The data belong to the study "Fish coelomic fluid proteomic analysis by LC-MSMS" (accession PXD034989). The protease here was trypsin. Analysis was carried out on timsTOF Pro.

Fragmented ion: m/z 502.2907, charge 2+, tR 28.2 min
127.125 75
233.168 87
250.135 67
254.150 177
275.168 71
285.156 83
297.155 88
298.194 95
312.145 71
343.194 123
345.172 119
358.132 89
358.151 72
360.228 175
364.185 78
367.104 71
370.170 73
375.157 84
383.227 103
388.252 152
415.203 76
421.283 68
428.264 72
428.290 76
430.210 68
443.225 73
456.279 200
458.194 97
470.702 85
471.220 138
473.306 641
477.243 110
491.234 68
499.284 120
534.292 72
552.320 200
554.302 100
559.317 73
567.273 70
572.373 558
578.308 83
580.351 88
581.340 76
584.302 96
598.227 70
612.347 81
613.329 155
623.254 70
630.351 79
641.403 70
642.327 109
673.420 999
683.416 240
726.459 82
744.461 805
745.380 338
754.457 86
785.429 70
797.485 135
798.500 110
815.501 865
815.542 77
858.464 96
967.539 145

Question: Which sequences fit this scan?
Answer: STAATVLNVK
Est. probability: 0.99

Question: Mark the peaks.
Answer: y3 at 360.23, y4 at 473.31, y5 at 572.37, y6 at 673.42, y7 at 744.46, y8 at 815.50, y3-NH3 at 343.19, y4-NH3 at 456.28, y7-H2O at 726.46, y8-H2O at 797.49